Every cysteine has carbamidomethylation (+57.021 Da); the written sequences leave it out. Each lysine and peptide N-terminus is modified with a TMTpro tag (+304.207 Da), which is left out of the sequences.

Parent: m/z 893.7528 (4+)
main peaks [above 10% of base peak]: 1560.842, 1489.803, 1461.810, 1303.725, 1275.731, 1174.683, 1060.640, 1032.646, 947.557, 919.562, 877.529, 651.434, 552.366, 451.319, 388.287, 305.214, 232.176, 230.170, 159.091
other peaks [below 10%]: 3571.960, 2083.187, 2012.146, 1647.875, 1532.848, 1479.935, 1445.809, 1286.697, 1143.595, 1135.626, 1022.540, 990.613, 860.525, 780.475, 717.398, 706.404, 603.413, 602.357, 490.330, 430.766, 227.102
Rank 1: RSALQSINEWASQTTDGKLPEVTK
How sure: 0.99
Elemental formula: C138[13C]21H262N36[15N]6O49; Bond coverage: 15 of 23; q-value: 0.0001; Measured neutral mass: 3570.982 Da
Peak labels: 159.09 (immonium W), 227.10 (internal PE), 305.21 (intact tag), 430.77 (b5++), 451.32 (y1), 490.33 (internal GK), 552.37 (y2), 602.36 (b3-NH3), 603.41 (internal GKL), 651.43 (y3), 706.40 (internal TDGK), 780.48 (y4), 860.53 (b5), 877.53 (y5), 919.56 (a6), 947.56 (b6), 990.61 (y6), 1032.65 (a7), 1060.64 (b7), 1174.68 (b8), 1275.73 (a9), 1286.70 (b9-NH3), 1303.73 (b9), 1461.81 (a10), 1479.94 (y8), 1489.80 (b10), 1532.85 (a11), 1560.84 (b11), 1647.88 (b12), 2012.15 (y13), 2083.19 (y14), 3571.96 (prec)

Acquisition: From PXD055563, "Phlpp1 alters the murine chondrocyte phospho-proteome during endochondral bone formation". Taxonomy: Mus musculus. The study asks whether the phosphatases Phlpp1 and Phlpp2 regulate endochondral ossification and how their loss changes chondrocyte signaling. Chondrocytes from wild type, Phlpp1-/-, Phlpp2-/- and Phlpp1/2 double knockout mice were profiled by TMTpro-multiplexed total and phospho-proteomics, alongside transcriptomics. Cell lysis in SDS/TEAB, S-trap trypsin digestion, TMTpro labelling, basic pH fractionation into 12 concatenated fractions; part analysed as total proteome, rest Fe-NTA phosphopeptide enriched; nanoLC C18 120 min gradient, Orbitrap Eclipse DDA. Recorded for this sample: material: chondrocytes; extract: total protein (unenriched); fraction: 12. The digestion used trypsin.